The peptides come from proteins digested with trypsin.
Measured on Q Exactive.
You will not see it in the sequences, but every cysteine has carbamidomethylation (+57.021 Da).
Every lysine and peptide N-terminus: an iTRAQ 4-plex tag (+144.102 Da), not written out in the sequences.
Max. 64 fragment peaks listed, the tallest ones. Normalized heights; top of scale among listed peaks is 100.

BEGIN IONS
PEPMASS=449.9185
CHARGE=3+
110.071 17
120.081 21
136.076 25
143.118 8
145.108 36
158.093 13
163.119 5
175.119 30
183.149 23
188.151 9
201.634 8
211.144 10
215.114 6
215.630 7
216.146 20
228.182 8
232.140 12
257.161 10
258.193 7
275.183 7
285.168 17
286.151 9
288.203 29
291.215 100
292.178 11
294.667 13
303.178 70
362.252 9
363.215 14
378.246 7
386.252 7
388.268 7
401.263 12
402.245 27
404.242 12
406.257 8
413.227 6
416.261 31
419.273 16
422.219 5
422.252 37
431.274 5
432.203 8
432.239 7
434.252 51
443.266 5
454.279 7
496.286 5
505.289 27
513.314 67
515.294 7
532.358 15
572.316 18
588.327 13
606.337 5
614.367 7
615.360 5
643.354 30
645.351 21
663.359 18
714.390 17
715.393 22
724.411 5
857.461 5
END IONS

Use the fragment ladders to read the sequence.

The precursor, m/z 449.9185 with charge state 3+, has neutral mass 1346.734 Da.

y ions in order from the C-terminus, measured from water plus a proton (19.018):
y1 175.119: +156.101 = R
y2 232.140: +57.021 = G
y3 303.178: +71.038 = A
y4 416.261: +113.083 = L/I
y5 513.314: +97.053 = P
y6 614.367: +101.053 = T
The gap from the last y ion to the whole peptide (MH+) is 733.37, which corresponds to residues left unassigned

Here is the b series, read from the N-terminus and starting from a proton (1.007):
b1 292.178: +291.171 = F with the terminal +144.10
b2 363.215: +71.037 = A
b3 434.252: +71.037 = A
b4 505.289: +71.037 = A
b5 606.337: +101.048 = T
b6 663.359: +57.022 = G

Across the two ladders, b 663.359 to the complement of y 614.367: 71.02 = A

So the match is FAAATGATPIAGR, and its mass works out to 1346.743 Da. The masses do not tell L from I, so that choice is not read from the ladders.

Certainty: probable
Fragment ions: {"175.119": "y1", "232.140": "y2", "303.178": "y3", "416.261": "y4", "513.314": "y5", "257.161": "y5^2", "614.367": "y6", "292.178": "b1", "363.215": "b2", "434.252": "b3", "505.289": "b4", "606.337": "b5", "663.359": "b6", "158.093": "y1-NH3", "215.114": "y2-NH3", "285.168": "y3-H2O", "286.151": "y3-NH3", "496.286": "y5-NH3", "724.411": "y8-H2O", "588.327": "b5-H2O", "645.351": "b6-H2O", "406.257": "a3", "183.149": "internal PI-CO", "211.144": "internal PI", "120.081": "F immonium", "145.108": "whole tag"}